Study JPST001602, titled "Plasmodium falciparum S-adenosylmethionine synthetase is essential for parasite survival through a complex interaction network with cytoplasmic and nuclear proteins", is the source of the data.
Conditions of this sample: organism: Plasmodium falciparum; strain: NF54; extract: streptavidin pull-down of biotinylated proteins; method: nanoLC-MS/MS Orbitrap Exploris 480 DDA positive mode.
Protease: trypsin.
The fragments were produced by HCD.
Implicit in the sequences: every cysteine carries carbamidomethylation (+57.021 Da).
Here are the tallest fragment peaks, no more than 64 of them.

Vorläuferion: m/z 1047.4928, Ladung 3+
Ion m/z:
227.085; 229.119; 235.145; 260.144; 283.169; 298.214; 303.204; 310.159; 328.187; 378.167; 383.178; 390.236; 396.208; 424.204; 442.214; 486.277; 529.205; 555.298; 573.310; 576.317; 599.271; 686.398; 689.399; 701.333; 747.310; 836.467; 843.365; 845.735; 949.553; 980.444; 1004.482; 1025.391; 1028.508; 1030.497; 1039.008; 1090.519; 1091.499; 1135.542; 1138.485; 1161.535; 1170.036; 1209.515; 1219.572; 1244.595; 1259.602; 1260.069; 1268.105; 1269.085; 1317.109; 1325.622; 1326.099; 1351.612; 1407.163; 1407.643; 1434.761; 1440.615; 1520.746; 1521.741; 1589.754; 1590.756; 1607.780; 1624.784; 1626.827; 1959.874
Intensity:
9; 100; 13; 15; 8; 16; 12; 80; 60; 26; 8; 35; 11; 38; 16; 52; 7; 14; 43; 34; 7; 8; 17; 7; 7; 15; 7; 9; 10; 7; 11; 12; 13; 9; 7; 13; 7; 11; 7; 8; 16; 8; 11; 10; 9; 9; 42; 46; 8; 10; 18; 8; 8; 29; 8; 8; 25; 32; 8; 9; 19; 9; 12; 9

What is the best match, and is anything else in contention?
DIVYDPVCGDANEEEEKNNLFIWSVGK [0.99]

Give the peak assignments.
229.12 -> b(2); 303.20 -> y(3); 328.19 -> b(3); 378.17 -> int. VYD; 390.24 -> y(4); 576.32 -> y(5); 689.40 -> y(6); 836.47 -> y(7); 949.55 -> y(8); 1161.54 -> y(20)-NH3++; 1170.04 -> y(20)++; 1219.57 -> y(21)++; 1268.11 -> y(22)++; 1317.11 -> y(23)-NH3++; 1325.62 -> y(23)++

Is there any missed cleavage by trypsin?
Number missed: 1, directly after K17.

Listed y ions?
y3, y4, y5, y6, y7, y8, y20, y21, y22 and y23.

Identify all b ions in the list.
b2 and b3.

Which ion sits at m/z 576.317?
The signal at m/z 576.317 is annotated y(5): the last 5 residues (WSVGK), charge 1+.